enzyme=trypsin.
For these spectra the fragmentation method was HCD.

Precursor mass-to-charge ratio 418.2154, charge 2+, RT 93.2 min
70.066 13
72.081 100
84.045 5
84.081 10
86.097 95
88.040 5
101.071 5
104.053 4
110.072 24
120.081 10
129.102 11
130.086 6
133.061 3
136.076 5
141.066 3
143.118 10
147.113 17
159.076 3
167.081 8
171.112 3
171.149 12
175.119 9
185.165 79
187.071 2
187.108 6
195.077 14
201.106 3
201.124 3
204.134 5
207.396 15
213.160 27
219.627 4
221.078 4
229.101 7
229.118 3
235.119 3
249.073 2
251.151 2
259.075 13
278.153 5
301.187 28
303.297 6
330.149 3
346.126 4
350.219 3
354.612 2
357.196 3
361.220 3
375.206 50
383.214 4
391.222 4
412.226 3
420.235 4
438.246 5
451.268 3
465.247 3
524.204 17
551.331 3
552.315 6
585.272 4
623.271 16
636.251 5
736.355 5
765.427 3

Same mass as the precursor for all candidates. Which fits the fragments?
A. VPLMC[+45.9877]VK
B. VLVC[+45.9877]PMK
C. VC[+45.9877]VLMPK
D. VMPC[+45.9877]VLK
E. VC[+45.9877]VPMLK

B, that is, VLVC[+45.9877]PMK.

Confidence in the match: 99%
Peak identities: y1+ = 147.11 | y2+ = 278.15 | y3+ = 375.21 | y4+ = 524.20 | y5+ = 623.27 | y6+ = 736.36 | b2+ = 213.16 | y1-H2O+ = 129.10 | y1-NH3+ = 130.09 | y3-H2O+ = 357.20 | a2+ = 185.17 | int. PM-CO = 201.11 | int. VC[+45.9877]-CO = 221.08 | int. PM = 229.10 | int. VC[+45.9877] = 249.07 | int. VC[+45.9877]P = 346.13 | P immonium = 70.07 | V immonium = 72.08 | K-NH3 immonium = 84.08 | L/I immonium = 86.10 | M immonium = 104.05
Another precursor seems to contribute: QM[+15.9949]VIDVLHPGK (3+), giving y2+ = 204.13 | y3+ = 301.19 | y4+ = 438.25 | y5+ = 551.33 | y7+ = 765.43